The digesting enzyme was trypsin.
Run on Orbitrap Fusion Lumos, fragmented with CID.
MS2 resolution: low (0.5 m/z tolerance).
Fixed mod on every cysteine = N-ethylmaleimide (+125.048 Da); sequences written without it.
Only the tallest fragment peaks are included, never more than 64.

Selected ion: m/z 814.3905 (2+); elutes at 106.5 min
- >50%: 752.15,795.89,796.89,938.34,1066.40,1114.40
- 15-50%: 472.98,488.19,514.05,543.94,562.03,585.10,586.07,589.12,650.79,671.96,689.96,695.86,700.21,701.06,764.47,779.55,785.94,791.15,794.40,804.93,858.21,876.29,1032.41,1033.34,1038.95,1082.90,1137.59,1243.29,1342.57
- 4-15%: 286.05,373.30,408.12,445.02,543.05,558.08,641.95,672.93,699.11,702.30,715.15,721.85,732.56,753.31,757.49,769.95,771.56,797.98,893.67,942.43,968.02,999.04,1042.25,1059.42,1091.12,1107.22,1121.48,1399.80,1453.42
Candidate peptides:
1) EVDFAQWYTDVVR	0.99
Mods: none
Theoretical neutral mass: 1626.7678 Da
Precursor mass error: -0.8 ppm
Backbone bonds with an ion: 9 of 12
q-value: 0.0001
Measured neutral mass: 1626.766 Da
Residues the ladder does not order: E1-V2, D3-F4
Identified fragments:
| m/z | ion |
|---|---|
| 938.34 | y7 |
| 752.15 | y6 |
| 1066.40 | y8 |
| 1137.59 | y9 |
| 589.12 | y5 |
| 858.21 | b7-H2O |
| 876.29 | b7 |
| 488.19 | y4 |
| 562.03 | b5 |
| 472.98 | b4-H2O |
| 700.21 | y11²⁺ |
| 1453.42 | b12 |
| 373.30 | y3 |
| 753.31 | y6+i |